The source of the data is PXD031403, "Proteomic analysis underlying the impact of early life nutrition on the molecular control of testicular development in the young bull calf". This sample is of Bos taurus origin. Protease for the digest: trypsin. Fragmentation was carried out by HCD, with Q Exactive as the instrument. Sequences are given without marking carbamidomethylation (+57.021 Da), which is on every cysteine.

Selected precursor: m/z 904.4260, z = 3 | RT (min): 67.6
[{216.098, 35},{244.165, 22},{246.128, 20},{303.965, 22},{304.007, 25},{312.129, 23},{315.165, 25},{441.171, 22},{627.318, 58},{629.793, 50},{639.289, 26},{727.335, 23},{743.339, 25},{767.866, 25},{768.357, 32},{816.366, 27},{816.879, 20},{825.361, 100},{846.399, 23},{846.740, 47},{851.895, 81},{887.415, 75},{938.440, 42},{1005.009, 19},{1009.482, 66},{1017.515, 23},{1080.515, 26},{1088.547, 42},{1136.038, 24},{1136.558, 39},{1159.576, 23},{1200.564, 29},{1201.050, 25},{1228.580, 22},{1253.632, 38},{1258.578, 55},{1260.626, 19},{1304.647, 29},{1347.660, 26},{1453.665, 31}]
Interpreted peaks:
ion	m/z
y7	639.29
y9	825.36
y10	938.44
y11	1009.48
y12	1080.52
y15	1453.67
y15 2+	727.34
y21 2+	1005.01
y23 2+	1136.04
y24 2+	1200.56
y25 3+	846.40
b3	312.13
b4	441.17
b12	1258.58
b12 2+	629.79
b15 2+	816.37
b16 2+	851.90
b17 2+	887.42
y25 3+ isotope	846.74
Proposed sequence: SSHEFDGRTGLAPEFAALGESGSSSSK
Conf.: very likely, 90%
Elemental formula: C114H175N33O44; Calculated mass: 2710.2471 Da; Error: +3.4 ppm; Share of listed intensity explained: 57%; Backbone bonds with an ion: 10 of 26; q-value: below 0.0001; Neutral mass: 2710.256 Da; Order not fixed by the main ion series: F5-D6, G7-A12, P13-F15, G19-E20, S21-K27